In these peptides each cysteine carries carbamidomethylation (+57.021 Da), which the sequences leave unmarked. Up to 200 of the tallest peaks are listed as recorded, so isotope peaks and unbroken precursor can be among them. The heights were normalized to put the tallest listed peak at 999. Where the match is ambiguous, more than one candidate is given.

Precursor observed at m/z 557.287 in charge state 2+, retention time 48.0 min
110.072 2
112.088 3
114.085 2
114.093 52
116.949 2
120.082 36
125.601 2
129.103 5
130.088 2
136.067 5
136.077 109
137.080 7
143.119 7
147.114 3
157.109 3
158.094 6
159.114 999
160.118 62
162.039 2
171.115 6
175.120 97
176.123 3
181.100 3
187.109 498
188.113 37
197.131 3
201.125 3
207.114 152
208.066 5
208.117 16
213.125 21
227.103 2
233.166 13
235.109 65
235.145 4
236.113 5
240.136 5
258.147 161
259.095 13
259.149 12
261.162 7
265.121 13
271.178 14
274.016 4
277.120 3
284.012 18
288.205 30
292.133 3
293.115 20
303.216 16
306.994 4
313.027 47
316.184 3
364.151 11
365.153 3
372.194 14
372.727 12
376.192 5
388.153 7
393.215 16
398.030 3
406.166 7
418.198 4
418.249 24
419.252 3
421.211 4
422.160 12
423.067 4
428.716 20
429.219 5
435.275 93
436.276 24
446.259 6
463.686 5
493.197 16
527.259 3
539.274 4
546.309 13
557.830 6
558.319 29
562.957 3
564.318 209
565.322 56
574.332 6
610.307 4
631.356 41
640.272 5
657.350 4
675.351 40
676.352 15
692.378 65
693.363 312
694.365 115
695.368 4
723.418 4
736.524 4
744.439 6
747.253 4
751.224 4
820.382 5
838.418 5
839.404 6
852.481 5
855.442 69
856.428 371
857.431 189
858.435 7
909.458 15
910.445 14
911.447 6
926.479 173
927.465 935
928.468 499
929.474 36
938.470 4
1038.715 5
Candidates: {"SVAYQ[Deamidated]EFLR": "99%"}
Elemental formula: C51H76N12O16; Monoisotopic mass: 1112.5502 Da; Intensity explained: 88%; Bonds covered: 7 of 8; Observed mass: 1112.559 Da; Order not shown by the fragments: S1-V2
What each peak is: a2 159.114, y7 927.465, y7 13C 928.468, b2 187.109, y6 856.428, y5 693.363, y4 564.318, y6 13C 857.431, b3 258.147, int. AY-CO 207.114, y5 13C 694.365, immonium Y 136.077, y1 175.120, y3 435.275, int. AY 235.109, a2 13C 160.118, y4 13C 565.322, y5-H2O 675.351, b2 13C 188.113, immonium F 120.082, y7 13C2 929.474, y2 288.205, y3 13C 436.276, y3-NH3 418.249, y6^2 428.716, int. YQ[Deamidated] 293.115, int. AYQ[Deamidated]E 493.197, a4 393.215, int. AY-CO 13C 208.117, y5-H2O 13C 676.352, y7-H2O 909.458, y2-NH3 271.178, y7-NH3 910.445, int. FL-CO 233.166, int. Q[Deamidated]E 259.095, int. YQ[Deamidated]-CO 265.121, y4-H2O 546.309, b3 13C 259.149, int. YQ[Deamidated]E 422.160, int. AYQ[Deamidated] 364.151, y6 13C2 858.435, int. FL 261.162, int. VA-CO 143.119, immonium Y 13C 137.080, int. Q[Deamidated]EF-H2O 388.153, int. Q[Deamidated]EF 406.166, y1-NH3 158.094, y7-NH3 13C 911.447, int. VA 171.115, y6-NH3 839.404, y6^2 13C 429.219, b3-H2O 240.136, int. AY 13C 236.113, y6-H2O 838.418, y5 13C2 695.368, b4 421.211, int. EF 277.120, int. AYQ[Deamidated] 13C 365.153, y3-NH3 13C 419.252, y1 13C 176.123, immonium R-NH3 112.088, y1-H2O 157.109

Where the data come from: This one is from Homo sapiens. Spectra were acquired by HCD fragmentation.